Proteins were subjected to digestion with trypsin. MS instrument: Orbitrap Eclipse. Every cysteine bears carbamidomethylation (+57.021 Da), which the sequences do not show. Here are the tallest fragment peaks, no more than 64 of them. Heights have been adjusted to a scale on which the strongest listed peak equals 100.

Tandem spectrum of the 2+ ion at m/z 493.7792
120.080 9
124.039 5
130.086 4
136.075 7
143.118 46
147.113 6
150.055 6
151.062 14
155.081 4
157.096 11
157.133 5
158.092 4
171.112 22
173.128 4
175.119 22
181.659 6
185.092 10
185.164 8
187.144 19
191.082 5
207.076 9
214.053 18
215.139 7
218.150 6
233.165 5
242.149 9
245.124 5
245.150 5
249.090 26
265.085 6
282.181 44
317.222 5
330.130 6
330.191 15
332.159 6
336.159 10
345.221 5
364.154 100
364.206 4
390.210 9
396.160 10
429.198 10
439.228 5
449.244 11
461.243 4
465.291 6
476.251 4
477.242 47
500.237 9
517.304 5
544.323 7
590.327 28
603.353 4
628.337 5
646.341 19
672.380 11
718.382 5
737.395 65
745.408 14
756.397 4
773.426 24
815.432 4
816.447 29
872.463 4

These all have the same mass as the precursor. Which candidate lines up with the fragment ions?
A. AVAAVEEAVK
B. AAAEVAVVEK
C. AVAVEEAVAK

The peptide is AVAVEEAVAK (C). Per candidate, the matched b and y ions number 6 for A, 2 for B and 9 for C.

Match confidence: high, 99%
Fragment assignments:
147.113	y1
218.150	y2
317.222	y3
517.304	y5
646.341	y6
745.408	y7
816.447	y8
171.112	b2
242.149	b3
130.086	y1-17
628.337	y6-18
364.206	y7-18^2+
143.118	a2
330.130	int. EEA
429.198	int. AVEE
Probable second peptide in the scan: TM(+15.99)FISGASR (2+, m/z 493.24): y1 175.119, b2 249.090, y4 390.210, b3 396.160, y5 477.242, y6 590.327, y7 737.395